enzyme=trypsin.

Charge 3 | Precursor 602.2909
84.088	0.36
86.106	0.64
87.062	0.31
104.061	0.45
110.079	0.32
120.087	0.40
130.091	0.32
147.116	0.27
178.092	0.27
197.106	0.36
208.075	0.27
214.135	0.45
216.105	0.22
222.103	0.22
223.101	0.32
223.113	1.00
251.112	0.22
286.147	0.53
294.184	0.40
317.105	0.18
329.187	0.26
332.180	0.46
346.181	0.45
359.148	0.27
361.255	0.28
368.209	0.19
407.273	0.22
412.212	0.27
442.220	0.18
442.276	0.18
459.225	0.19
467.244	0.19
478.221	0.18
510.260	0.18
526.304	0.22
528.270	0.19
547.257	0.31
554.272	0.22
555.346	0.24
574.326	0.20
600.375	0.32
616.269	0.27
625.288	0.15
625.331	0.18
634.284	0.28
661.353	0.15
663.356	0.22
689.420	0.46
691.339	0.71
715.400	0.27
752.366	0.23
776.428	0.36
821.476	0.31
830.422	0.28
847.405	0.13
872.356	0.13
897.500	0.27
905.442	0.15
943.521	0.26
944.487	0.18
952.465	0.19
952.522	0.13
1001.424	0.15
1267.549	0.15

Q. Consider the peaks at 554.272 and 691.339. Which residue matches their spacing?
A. That is a gap of 137.067, so it matches histidine (H) (residue mass 137.059).

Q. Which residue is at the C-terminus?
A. K = lysine.

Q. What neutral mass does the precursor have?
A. By the relation M = (m/z − 1.00728) × 3, M is 1803.851 Da.

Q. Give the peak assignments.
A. 147.116 (y1), 294.184 (y2), 407.273 (y3), 625.331 (y5), 1001.424 (y8), 214.135 (b2), 368.209 (b4), 554.272 (b5), 691.339 (b6), 346.181 (b6^2), 467.244 (b8^2), 547.257 (b9^2), 1267.549 (b11), 634.284 (b11^2), 130.091 (y1-NH3), 197.106 (b2-NH3), 625.288 (b11-H2O^2), 663.356 (a6), 478.221 (int(PGWH))

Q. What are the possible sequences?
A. GRPGWHIEC[Carbamidomethyl]SSMIFK
Match confidence: 0.99